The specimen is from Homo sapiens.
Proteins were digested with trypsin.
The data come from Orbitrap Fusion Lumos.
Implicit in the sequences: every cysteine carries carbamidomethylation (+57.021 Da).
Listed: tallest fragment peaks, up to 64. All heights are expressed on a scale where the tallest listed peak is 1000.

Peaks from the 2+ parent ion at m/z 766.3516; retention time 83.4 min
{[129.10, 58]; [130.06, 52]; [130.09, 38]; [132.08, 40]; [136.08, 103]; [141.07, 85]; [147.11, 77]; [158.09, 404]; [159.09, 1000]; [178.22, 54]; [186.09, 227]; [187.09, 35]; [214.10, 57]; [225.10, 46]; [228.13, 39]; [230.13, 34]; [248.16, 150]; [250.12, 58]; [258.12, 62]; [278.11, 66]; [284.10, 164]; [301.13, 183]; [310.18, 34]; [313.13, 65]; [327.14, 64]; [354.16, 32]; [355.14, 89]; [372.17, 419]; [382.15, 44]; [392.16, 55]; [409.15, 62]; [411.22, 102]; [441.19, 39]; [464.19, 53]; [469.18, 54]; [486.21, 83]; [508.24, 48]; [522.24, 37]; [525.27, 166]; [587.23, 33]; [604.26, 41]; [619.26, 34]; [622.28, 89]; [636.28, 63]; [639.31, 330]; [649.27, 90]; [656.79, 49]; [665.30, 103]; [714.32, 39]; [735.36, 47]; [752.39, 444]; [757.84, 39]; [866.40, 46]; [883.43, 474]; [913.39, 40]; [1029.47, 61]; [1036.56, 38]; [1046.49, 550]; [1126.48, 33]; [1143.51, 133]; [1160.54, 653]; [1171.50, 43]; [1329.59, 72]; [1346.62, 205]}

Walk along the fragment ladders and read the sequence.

For precursor m/z 766.3516 and charge 2+: neutral mass 1530.689 Da.

With water plus a proton (19.018) as the starting point, the y ladder from the C-terminus reads:
y1 147.11: +128.09 = K
y2 248.16: +101.05 = T
y3 411.22: +163.06 = Y
y4 525.27: +114.05 = N
y5 639.31: +114.04 = N
y6 752.39: +113.08 = L/I
y7 883.43: +131.04 = M
y8 1046.49: +163.06 = Y
y9 1160.54: +114.05 = N
y10 1346.62: +186.08 = W
End of the y ladder to MH+: 185.08 = a gap, perhaps A + N, or G + Q

b-ion series, N-terminus onward, starting at 1.007 (a proton):
b2 186.09: +185.08 = a gap, perhaps A + N, or G + Q
b3 372.17: +186.08 = W
b4 486.21: +114.04 = N
b5 649.27: +163.06 = Y

That gives <185.08>WNYMLNNYTK; these steps do not settle the rest. L stands for leucine or isoleucine, which have the same mass.

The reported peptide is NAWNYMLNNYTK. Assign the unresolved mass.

185.08: NA, 185.080 by calculation
Total: 1530.693 Da calculated, 1530.689 Da from the precursor.

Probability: 0.99
Peaks accounted for: 129.10 [y1-H2O], 130.09 [y1-NH3], 136.08 [imm. Y], 147.11 [y1], 158.09 [a2], 159.09 [imm. W], 186.09 [b2], 228.13 [internal-LN], 230.13 [internal-AW-CO], 248.16 [y2], 250.12 [internal-NY-CO], 258.12 [internal-AW], 278.11 [internal-NY], 301.13 [internal-WN], 354.16 [b3-H2O], 355.14 [b3-NH3], 372.17 [b3], 392.16 [internal-NNY], 409.15 [internal-NYM], 411.22 [y3], 464.19 [internal-WNY], 469.18 [b4-NH3], 486.21 [b4], 508.24 [y4-NH3], 522.24 [internal-NYML], 525.27 [y4], 622.28 [y5-NH3], 639.31 [y5], 649.27 [b5], 665.30 [y10-NH3^2+], 735.36 [y6-NH3], 752.39 [y6], 757.84 [p-NH3^2+], 866.40 [y7-NH3], 883.43 [y7], 1029.47 [y8-NH3], 1046.49 [y8], 1143.51 [y9-NH3], 1160.54 [y9], 1329.59 [y10-NH3], 1346.62 [y10]